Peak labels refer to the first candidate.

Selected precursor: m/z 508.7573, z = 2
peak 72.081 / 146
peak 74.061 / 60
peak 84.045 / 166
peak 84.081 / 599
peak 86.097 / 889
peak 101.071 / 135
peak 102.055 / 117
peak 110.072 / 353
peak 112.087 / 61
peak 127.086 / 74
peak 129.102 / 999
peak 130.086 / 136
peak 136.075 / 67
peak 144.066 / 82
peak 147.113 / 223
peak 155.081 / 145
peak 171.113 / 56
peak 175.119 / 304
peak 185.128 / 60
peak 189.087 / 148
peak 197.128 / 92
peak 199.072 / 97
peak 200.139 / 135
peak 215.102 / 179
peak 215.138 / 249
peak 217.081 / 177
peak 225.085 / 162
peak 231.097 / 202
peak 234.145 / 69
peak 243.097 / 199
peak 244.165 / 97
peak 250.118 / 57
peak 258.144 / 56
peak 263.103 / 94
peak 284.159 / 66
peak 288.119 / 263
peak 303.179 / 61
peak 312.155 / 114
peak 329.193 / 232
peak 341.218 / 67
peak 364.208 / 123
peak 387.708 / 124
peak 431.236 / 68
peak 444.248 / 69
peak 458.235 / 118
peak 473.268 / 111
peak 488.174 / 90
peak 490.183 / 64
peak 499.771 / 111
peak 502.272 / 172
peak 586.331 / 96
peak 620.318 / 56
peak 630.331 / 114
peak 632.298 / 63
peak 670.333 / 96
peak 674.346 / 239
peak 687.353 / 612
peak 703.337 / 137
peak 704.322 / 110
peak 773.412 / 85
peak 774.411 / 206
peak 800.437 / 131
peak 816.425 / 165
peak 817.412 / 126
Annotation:
| m/z | ion |
|---|---|
| 74.061 | immonium T |
| 84.045 | immonium Q-NH3 |
| 86.097 | immonium L/I |
| 101.071 | immonium Q |
| 112.087 | immonium R-NH3 |
| 175.119 | y1 |
| 189.087 | a2 |
| 199.072 | b2-H2O |
| 217.081 | b2 |
| 303.179 | y2 |
| 312.155 | b3-H2O |
| 431.236 | y3 |
| 502.272 | y4 |
| 630.331 | y5 |
| 670.333 | y6-NH3 |
| 687.353 | y6 |
| 800.437 | y7 |
Best hit: DTLGQAQQR (secure, 99%)
Modifications: none; Chemical formula: C40H69N15O16; Monoisotopic mass: 1015.5047 Da; Error: -4.5 ppm

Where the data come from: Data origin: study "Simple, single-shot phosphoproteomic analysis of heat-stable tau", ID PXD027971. Species listed for the study: Macaca mulatta and Rattus norvegicus. Sample details: material: dorsolateral prefrontal cortex; time: 25.3 years of age; age group: aged; extract: heat-stable fraction, total lysate (unenriched). Protease used: trypsin. Acquisition was done on Q Exactive.